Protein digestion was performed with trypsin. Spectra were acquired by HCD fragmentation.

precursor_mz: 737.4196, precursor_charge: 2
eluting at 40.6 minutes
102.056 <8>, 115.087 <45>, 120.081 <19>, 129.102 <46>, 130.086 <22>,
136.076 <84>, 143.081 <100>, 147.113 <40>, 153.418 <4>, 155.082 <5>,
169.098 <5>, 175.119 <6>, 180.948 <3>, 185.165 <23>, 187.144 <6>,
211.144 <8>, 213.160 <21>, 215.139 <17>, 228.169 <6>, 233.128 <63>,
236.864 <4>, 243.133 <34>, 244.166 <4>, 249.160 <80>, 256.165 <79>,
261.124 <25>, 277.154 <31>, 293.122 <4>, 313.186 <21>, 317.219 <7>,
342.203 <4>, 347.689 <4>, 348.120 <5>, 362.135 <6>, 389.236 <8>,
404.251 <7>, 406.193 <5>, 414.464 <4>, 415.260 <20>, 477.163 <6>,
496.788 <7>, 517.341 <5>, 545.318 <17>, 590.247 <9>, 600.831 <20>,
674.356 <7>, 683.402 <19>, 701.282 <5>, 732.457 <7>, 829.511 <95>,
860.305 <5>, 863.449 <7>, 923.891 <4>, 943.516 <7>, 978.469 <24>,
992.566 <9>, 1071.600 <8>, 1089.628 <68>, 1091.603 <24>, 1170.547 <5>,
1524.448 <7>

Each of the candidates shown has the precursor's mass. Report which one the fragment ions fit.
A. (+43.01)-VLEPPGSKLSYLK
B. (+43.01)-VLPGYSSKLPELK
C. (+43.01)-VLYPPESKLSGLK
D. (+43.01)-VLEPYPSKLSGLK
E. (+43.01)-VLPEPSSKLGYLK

Best fit: D

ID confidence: 99%
Peak assignments: imm(E) 102.056, a1 115.087, y1-H2O 129.102, y1-NH3 130.086, imm(Y) 136.076, b1 143.081, y1 147.113, int. LE-CO 215.139, a2 228.169, int. PY-CO 233.128, int. LE 243.133, b2 256.165, int. PY 261.124, int. PSK 313.186, y3 317.219, y4 404.251, y8++ 415.260, y9++ 496.788, y5 517.341, y10++ 545.318, y11-H2O++ 600.831, y7 732.457, y8 829.511, y9 992.566, y10 1089.628